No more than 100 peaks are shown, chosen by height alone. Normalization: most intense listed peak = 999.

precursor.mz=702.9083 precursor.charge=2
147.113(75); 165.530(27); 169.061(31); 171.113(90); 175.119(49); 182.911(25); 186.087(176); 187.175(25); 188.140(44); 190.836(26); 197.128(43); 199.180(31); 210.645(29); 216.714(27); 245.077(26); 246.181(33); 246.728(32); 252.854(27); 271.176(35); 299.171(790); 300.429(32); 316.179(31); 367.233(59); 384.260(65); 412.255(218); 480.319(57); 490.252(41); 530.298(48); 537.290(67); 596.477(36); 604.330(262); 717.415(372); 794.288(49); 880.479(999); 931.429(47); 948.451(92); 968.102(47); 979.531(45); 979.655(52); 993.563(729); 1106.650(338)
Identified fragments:
m/z 147.113: y1
m/z 604.330: y5
m/z 717.415: y6
m/z 880.479: y7
m/z 993.563: y8
m/z 1106.650: y9
m/z 171.113: b2
m/z 299.171: b3
m/z 412.255: b4
m/z 271.176: a3
m/z 384.260: a4
m/z 186.087: int GQ
Best match: LGQLLYLTNLEK [0.99]
PTMs: none | Error: -0.3 ppm | Share of listed intensity explained: 78% | Bond coverage: 7 of 11 | From protein: E3 ubiquitin-protein ligase SHPRH (Shprh, Q7TPQ3) | Residues: 1398-1409 | Species: Mus musculus | Neutral mass: 1403.802 Da | Residues whose order the peaks leave open: L1-G2, T8-E11

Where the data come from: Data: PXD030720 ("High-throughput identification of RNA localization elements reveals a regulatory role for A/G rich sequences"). The sample was sourced from Mus musculus. The proteins had been digested by trypsin. MS instrument: Q Exactive HF. Where isotope peaks gave a fragment's charge, it was converted to its singly charged m/z.